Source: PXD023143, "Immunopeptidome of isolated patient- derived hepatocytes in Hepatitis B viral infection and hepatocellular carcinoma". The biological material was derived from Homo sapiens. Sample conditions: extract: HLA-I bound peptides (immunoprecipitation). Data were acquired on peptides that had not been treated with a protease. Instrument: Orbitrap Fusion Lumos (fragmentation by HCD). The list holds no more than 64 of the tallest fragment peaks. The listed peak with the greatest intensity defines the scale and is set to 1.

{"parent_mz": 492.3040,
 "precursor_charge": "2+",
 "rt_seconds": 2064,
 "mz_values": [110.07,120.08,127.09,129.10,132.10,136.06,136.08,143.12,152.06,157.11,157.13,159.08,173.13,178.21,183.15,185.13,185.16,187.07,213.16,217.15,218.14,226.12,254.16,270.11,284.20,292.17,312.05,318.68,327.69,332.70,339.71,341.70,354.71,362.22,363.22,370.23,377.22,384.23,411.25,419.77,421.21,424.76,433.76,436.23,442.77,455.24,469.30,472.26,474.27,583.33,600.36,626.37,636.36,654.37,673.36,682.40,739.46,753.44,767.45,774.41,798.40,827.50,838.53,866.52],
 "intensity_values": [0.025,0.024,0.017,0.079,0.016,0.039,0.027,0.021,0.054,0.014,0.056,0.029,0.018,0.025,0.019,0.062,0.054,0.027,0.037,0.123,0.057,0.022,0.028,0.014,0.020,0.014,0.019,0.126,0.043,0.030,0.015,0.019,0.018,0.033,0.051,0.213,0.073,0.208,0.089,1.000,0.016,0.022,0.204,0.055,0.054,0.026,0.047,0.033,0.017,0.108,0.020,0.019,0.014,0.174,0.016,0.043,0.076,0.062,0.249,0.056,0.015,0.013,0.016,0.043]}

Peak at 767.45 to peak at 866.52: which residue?
The step is 99.07; valine (V) has residue mass 99.07 and matches it.

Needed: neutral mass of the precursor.
Mass (neutral) 982.593 Da, computed as (m/z − 1.00728) × 2.

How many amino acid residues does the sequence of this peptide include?
9 residues long.

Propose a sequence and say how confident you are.
* RPNSKALVV | 0.99

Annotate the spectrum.
ion	m/z
y2	217.15
y8	827.50
b2	254.16
b4	455.24
b5	583.33
b5^2	292.17
b6	654.37
b6^2	327.69
b7	767.45
b7^2	384.23
b8	866.52
b8^2	433.76
b6-H2O	636.36
b6-H2O^2	318.68
b8-H2O^2	424.76
a6	626.37
a7	739.46
a8	838.53
int(ALV)	284.20